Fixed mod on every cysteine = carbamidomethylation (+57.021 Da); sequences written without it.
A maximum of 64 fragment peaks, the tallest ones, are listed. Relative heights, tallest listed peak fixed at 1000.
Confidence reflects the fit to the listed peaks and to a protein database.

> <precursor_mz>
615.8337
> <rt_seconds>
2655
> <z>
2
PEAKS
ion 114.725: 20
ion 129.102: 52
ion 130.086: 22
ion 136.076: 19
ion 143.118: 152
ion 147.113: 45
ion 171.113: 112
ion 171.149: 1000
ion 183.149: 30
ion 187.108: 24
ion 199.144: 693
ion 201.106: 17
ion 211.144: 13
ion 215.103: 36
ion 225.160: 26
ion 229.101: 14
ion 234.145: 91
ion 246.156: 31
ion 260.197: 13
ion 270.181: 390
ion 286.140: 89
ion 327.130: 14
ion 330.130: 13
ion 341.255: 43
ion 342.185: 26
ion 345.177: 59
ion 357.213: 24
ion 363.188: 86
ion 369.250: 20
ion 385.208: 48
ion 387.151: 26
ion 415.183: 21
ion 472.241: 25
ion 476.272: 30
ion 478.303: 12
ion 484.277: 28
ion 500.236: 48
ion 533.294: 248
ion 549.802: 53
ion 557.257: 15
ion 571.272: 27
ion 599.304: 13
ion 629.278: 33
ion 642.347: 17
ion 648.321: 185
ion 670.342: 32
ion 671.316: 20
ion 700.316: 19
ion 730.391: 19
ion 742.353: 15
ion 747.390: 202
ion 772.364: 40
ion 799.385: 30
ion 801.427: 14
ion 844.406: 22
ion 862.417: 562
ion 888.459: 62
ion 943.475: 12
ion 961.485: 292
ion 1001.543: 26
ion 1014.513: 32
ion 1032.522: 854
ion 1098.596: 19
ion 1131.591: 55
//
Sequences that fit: {"VVAVDVDGLESK": 0.99}
Precursor error: +2.0 ppm
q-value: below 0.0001
Species: Sulfurospirillum multivorans
Observed mass: 1229.653 Da
Residues the ladder does not order: none
Fragment ions:
129.102 → y1-H2O
130.086 → y1-NH3
143.118 → int VA-CO
147.113 → y1
171.113 → int VA
171.149 → a2
187.108 → int VD-CO
199.144 → b2
215.103 → int VD
234.145 → y2
270.181 → b3
286.140 → int AVD
330.130 → int DVD
341.255 → a4
345.177 → y3-H2O
363.188 → y3
369.250 → b4
385.208 → int VAVD
387.151 → int DVDG
415.183 → int DGLE
472.241 → y9-H2O²⁺
476.272 → y4
484.277 → b5
533.294 → y5
648.321 → y6
747.390 → y7
844.406 → y8-H2O
862.417 → y8
943.475 → y9-H2O
961.485 → y9
1014.513 → y10-H2O
1032.522 → y10
1131.591 → y11

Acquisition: Species in the dataset: Sulfurospirillum multivorans and Sulfurospirillum cavolei NBRC 109482. Conditions of this sample: material: cells; extract: crude extract, short SDS gel cleanup. The protein sample was treated with trypsin for digestion. Acquisition details: instrument Orbitrap Fusion, fragmentation HCD.